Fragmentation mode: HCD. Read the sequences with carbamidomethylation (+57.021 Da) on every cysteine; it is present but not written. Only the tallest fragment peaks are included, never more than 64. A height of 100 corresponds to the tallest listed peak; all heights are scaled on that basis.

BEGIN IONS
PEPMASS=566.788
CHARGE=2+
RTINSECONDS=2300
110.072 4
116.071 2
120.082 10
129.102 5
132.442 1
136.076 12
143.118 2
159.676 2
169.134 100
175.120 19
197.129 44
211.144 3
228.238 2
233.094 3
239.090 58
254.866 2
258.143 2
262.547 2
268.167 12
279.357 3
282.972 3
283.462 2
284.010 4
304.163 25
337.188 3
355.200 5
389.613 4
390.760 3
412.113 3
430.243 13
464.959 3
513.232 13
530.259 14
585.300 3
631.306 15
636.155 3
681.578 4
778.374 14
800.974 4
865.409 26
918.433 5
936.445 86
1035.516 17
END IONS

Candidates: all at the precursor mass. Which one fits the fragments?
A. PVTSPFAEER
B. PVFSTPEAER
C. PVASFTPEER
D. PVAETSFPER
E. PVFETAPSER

Choice C (PVASFTPEER). b and y ions matched to peaks: 5 for A, 5 for B, 11 for C, 7 for D and 5 for E.

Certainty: confident
Peak annotations: 169.134 a2; 936.445 y8; 197.129 b2; 865.409 y7; 304.163 y2; 175.120 y1; 1035.516 y9; 631.306 y5; 778.374 y6; 530.259 y4; 513.232 y4-17; 268.167 b3; 120.082 imm. F; 918.433 y8-18; 355.200 b4; 585.300 b6-18; 337.188 b4-18